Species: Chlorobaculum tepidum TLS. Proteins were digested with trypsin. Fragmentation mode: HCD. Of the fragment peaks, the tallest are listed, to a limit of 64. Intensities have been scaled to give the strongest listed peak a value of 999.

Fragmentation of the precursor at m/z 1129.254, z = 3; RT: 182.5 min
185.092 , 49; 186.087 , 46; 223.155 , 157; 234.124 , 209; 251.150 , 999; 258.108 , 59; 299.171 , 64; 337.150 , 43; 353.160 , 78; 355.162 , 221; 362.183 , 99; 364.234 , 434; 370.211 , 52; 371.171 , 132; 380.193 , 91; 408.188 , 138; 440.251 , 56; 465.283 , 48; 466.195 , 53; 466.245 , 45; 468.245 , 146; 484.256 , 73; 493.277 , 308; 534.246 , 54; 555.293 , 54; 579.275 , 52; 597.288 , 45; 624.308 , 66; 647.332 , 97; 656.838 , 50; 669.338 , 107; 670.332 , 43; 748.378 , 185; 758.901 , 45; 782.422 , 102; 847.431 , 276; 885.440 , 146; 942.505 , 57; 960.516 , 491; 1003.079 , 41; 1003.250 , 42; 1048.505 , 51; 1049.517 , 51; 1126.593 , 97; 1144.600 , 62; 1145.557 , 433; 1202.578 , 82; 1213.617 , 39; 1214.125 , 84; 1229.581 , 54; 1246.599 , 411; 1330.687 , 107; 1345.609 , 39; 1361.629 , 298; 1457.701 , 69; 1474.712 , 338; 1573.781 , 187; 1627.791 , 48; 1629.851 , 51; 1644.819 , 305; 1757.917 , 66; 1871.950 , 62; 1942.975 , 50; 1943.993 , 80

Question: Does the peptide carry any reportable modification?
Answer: No, nothing to report.

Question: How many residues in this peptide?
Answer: Its length is 30 residues.

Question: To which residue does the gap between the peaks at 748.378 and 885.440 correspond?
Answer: A residue mass of 137.059, that of histidine (H), matches the observed gap of 137.062.

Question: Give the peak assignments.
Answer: b2+ = 251.150; b9+ = 960.516; b3+ = 364.234; y9+ = 1145.557; y10+ = 1246.599; y12+ = 1474.712; b4+ = 493.277; y14+ = 1644.819; y11+ = 1361.629; b8+ = 847.431; int. EPAG = 355.162; y13+ = 1573.781; y6+ = 748.378; a2+ = 223.155; y7+ = 885.440; int. PAGEI = 468.245; int. PSW = 371.171; int. PSWLAN = 669.338; b12+ = 1330.687; int. HIE-H2O = 362.183; y5+ = 647.332; b11-H2O+ = 1126.593; int. HIE = 380.193; y21++ 13C = 1214.125; y17+ 13C = 1943.993; int. PSW-H2O = 353.160; int. IPSW = 484.256; y15+ = 1757.917; int. LAN = 299.171; b11+ = 1144.600; y16+ = 1871.950; int. AGE = 258.108; b9-H2O+ = 942.505; int. PSWLA = 555.293; y4+ = 534.246; y10-NH3+ = 1229.581; int. ANIA = 370.211; y8+ 13C = 1049.517; y8+ = 1048.505; b12-H2O++ = 656.838; y17+ = 1942.975; int. PS = 185.092; a4+ = 465.283; y14-NH3+ = 1627.791; int. AN = 186.087; int. HTLN = 466.245; y21++ = 1213.617

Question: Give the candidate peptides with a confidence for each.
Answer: LHIEPAGEIPSWLANIAVIDTPYHTLNNMR
Chance of being right: 99%

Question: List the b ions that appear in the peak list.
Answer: b2, b3, b4, b8, b9, b11 and b12.

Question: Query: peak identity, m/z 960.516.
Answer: m/z 960.516 is b9+: the first 9 residues (LHIEPAGEI), charge 1+.